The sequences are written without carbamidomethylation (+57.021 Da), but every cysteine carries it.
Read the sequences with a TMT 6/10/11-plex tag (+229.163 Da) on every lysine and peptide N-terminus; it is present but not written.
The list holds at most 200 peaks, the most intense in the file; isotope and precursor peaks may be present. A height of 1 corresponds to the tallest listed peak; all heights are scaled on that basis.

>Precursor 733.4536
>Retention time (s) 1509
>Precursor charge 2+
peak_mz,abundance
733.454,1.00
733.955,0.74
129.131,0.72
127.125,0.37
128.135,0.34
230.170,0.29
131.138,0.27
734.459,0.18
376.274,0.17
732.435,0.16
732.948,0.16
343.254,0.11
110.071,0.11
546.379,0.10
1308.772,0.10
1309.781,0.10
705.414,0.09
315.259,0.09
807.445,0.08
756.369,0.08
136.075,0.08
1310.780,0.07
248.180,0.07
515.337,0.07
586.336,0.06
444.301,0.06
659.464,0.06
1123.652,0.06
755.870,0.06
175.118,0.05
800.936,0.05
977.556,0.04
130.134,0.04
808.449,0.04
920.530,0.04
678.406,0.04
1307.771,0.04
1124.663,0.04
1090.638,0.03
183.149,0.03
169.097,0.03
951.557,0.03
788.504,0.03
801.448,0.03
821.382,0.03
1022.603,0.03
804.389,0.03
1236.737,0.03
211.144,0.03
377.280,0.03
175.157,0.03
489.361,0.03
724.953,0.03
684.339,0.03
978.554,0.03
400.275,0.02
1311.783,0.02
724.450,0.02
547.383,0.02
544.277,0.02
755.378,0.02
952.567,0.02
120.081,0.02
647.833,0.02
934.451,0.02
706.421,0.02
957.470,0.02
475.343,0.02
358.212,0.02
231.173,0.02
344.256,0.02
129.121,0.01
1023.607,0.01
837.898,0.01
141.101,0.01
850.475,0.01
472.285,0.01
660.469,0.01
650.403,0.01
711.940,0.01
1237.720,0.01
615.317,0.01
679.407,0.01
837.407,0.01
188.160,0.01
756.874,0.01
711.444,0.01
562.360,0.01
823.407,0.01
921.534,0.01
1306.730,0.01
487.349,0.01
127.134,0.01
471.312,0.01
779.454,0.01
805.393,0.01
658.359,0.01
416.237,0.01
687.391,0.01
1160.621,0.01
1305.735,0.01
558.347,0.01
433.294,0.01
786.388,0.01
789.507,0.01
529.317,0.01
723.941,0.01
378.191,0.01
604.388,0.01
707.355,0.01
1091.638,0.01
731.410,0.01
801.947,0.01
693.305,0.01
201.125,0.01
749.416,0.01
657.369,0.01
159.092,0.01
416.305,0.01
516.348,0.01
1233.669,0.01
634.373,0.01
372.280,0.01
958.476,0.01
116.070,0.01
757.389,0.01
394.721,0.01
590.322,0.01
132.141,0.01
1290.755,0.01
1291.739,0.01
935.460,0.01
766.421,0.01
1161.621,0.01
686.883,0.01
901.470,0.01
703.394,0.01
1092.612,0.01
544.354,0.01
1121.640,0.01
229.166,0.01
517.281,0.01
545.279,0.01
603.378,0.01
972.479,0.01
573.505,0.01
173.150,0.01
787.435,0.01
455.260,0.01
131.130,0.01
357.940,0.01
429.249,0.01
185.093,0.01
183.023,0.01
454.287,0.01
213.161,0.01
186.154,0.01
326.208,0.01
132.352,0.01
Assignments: 733.454 precursor(2+), 733.955 precursor(2+) iso1, 129.131 reporter, 127.125 reporter, 128.135 reporter, 230.170 whole tag, 131.138 reporter, 734.459 precursor(2+) iso2, 376.274 y1, 343.254 b1, 546.379 y3, 315.259 a1, 807.445 b5, 136.075 imm Y, 515.337 b3, 444.301 b2, 659.464 y4, 1123.652 y8, 977.556 b7, 130.134 reporter, 808.449 b5 iso1, 920.530 b6, 678.406 b4, 1124.663 y8 iso1, 1090.638 b8, 951.557 y6, 788.504 y5, 1022.603 y7, 377.280 y1 iso1, 489.361 y2, 724.953 precursor-18(2+) iso1, 978.554 b7 iso1, 724.450 precursor-18(2+), 547.383 y3 iso1, 952.567 y6 iso1, 231.173 whole tag iso1, 344.256 b1 iso1, 1023.607 y7 iso1, 660.469 y4 iso1, 650.403 a4, 679.407 b4 iso1, 921.534 b6 iso1, 487.349 a3, 127.134 reporter, 789.507 y5 iso1, 1091.638 b8 iso1, 416.305 a2, 132.141 reporter iso1, 131.130 reporter
Peptide: LTAYELGIK, 99%
Formula: C63[13C]8H118N12[15N]2O18 | Calculated mass: 1464.8958 Da | Explained intensity: 71% | Bonds covered: 8 of 8 | Protein match: TonB-dependent receptor (D0Y83_08550, A0A5P6NBD3) | Position in protein: 515-523 | Neutral mass: 1464.893 Da

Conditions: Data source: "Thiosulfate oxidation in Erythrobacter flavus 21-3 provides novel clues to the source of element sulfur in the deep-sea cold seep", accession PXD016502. organism=Qipengyuania flava. Sample details: strain: 21-3; genome: CP032228; material: cells; genotype: wild type; medium: 2216E marine broth in artificial seawater. The enzyme used for digestion was trypsin. Acquisition details: instrument Q Exactive Plus, fragmentation HCD.